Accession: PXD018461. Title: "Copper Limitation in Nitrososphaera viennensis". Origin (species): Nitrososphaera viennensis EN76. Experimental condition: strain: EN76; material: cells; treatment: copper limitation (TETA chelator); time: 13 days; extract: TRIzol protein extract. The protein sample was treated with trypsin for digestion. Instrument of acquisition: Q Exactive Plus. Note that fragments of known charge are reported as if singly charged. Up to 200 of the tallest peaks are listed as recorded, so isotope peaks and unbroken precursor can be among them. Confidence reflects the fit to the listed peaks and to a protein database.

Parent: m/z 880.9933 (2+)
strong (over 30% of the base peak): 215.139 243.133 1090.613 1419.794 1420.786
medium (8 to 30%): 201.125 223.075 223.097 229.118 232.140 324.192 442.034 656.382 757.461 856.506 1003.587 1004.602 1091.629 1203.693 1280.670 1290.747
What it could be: {"ELVESLSFVDLALIGR": "99%"}
Modified residues: none
Chemical formula: C80H133N19O25
Calculated monoisotopic mass: 1759.9720 Da
Precursor mass error: +0.0 ppm
Matched intensity: 83%
Species: Nitrososphaera viennensis
Order not shown by the fragments: E1-L2, D10-I14, G15-R16
Identified fragments: 232.140 is y2+ | 757.461 is y7+ | 856.506 is y8+ | 1003.587 is y9+ | 1090.613 is y10+ | 1203.693 is y11+ | 1290.747 is y12+ | 1419.794 is y13+ | 243.133 is b2+ | 324.192 is b3-H2O+ | 215.139 is a2+ | 201.125 is SL internal | 229.118 is VE internal | 1420.786 is y13+ isotope